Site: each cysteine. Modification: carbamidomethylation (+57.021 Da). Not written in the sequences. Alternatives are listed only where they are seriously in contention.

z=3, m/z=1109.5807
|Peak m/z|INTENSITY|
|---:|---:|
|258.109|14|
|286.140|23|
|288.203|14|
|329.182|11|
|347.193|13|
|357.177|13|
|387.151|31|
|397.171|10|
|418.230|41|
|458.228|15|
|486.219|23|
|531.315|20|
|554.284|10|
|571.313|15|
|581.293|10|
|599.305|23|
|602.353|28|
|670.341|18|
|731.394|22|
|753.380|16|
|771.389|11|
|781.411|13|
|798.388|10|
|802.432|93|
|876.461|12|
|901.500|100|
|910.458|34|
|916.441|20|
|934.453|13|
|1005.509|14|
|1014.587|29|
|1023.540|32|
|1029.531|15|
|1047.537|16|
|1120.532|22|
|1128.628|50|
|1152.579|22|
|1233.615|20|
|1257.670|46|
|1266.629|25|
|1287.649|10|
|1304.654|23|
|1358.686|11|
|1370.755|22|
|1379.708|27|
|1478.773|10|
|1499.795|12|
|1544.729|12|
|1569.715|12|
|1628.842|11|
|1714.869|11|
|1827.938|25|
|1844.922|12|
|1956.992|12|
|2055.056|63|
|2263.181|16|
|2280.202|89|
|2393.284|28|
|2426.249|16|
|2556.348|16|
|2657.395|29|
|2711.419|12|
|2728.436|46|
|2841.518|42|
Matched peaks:
347.193  y3
418.230  y4
531.315  y5
602.353  y6
731.394  y7
802.432  y8
901.500  y9
1014.587  y10
1128.628  y11
1257.670  y12
1370.755  y13
1499.795  y14
1628.842  y15
1844.922  y17
2055.056  y19
2280.202  y21
2393.284  y22
2556.348  y23
2657.395  y24
2728.436  y25
2841.518  y26
258.109  b3
387.151  b4
486.219  b5
599.305  b6
670.341  b7
771.389  b8
934.453  b9
1047.537  b10
1827.938  b17
1956.992  b18
2426.249  b22
329.182  y3-H2O
2263.181  y21-NH3
2711.419  y25-NH3
581.293  b6-H2O
753.380  b8-H2O
916.441  b9-H2O
1029.531  b10-H2O
458.228  a5
571.313  a6
286.140  internal GEV
357.177  internal LEN
Matches:
1. AEGEVLATYLPKPLTDEELENLVAEAIAEAK: 0.99
Mods: none
Molecular formula: C148H240N34O52
Error: +0.7 ppm
Bond coverage: 23 of 30
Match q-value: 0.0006
Observed mass: 3325.720 Da
Order not fixed by the main ion series: A1-G3, P11-K12, P13-L14, T15-D16, E29-K31

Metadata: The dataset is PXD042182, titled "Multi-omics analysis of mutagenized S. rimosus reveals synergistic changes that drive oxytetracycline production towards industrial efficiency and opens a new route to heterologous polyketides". Derived from Streptomyces rimosus subsp. rimosus. Enzymatic digestion was performed using trypsin. Instrument = Q Exactive HF. Charge deconvolution was applied to those fragments whose charge was readable.